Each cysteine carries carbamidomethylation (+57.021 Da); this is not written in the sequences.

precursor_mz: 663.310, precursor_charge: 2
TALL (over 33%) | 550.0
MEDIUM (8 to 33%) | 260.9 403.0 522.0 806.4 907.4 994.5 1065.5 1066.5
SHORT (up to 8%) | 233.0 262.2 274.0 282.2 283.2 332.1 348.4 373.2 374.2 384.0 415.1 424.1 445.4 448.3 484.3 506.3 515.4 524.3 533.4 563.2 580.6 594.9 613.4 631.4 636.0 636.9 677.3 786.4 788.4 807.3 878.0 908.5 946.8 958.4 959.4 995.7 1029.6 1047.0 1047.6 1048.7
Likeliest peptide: FLASTENDWSR
Confidence: secure, 99%
Alternatives: none
Modifications: none; Matched intensity: 36%; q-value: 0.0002; Protein's organism: Bacillus subtilis; Precursor neutral mass: 1324.605 Da; Order taken from the database: F1-L2, S10-R11
Fragment annotation: 262.2 -> y2+ | 332.1 -> b3+ | 448.3 -> y3+ | 533.4 -> y9++ | 563.2 -> y4+ | 631.4 -> b6-H2O+ | 677.3 -> y5+ | 806.4 -> y6+ | 807.3 -> y6+ isotope | 907.4 -> y7+ | 908.5 -> y7+ isotope | 994.5 -> y8+ | 995.7 -> y8+ isotope | 1065.5 -> y9+ | 1066.5 -> y9+ isotope

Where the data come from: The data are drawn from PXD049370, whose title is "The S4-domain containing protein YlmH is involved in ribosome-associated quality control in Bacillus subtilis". Material from Bacillus subtilis subsp. subtilis str. 168 was analysed. The study looks for new ribosome rescue factors in Bacillus subtilis and identifies YlmH as a ribosome-associated quality control factor. Proteomics of anti-FLAG pull-downs (YlmH-FLAG, other tagged proteins and an untagged control) confirmed that YlmH co-purifies with 50S ribosomal subunit proteins. For digestion, trypsin was used. Instrument: Q Exactive Plus. Low-resolution MS/MS; allow 0.5 m/z on fragment masses.